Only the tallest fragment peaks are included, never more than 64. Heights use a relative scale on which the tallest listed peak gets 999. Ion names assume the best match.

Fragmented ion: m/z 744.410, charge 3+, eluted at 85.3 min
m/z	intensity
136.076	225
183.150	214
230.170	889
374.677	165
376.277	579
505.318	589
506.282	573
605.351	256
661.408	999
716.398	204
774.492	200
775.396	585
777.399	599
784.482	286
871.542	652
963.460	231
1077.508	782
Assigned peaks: 376.28: y(1) +K[+229.1629]; 505.32: y(2) +E; 661.41: y(4) +GV; 774.49: y(5) +L; 871.54: y(6) +P; 506.28: b(2) +[+229.1629]-FE; 605.35: b(3) +V; 777.40: b(5) +GD; 963.46: b(7) +GE; 1077.51: b(8) +N; 230.17: intact tag
Peptide call: [+229.1629]-FEVGDGENLGLPLGVEK[+229.1629]
Certainty: very high, 99%
PTMs: a TMT 6/10/11-plex tag on the N-terminus and a TMT 6/10/11-plex tag on K17
Calculated monoisotopic mass: 2230.2251 Da
Bond coverage: 10 of 16
Order not fixed by the main ion series: F1-E2, G4-D5, G6-E7, L9-L11, G14-V15

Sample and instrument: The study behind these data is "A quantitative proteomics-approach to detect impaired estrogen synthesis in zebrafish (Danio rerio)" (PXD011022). The sample under study is from Danio rerio. Zebrafish were exposed for 21 days to the aromatase inhibitor fadrozole at 0, 0.1, 1 and 10 µg/L in a fish short-term reproduction assay to link aromatase inhibition with reproductive effects. Liver and gonad proteomes of each sex were quantified by TMT-6plex, with the dose groups and replicates pooled into one multiplexed run per tissue. Proteolysis was carried out with trypsin. Spectrometer: Q Exactive.